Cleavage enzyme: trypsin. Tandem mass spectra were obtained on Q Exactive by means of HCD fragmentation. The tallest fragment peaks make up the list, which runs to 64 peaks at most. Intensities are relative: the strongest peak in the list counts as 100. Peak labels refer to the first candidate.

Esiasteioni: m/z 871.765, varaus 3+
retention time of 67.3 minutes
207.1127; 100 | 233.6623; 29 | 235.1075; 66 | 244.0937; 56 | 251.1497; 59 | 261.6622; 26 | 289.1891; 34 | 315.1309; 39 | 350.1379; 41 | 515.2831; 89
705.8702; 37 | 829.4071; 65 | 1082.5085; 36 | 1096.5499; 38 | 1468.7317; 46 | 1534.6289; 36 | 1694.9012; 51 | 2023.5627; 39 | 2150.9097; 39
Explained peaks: a2 (207.11) | b2 (235.11) | internal DQ (244.09) | y3 (289.19) | internal ADQ (315.13) | b3 (350.14) | y5 (515.28) | y8 (829.41) | y13 (1468.73) | y15 (1694.90)
Likeliest peptide: YADQAQLELIYANYKNAEPEAAK (prob. 90%)
Mods: none; Intensity explained: 63%; Bond coverage: 7 of 22; Observed mass: 2612.273 Da; Residues the ladder does not order: Y1-A2, Q4-E8, Y11-K15, N16-E18, P19-E20, A21-K23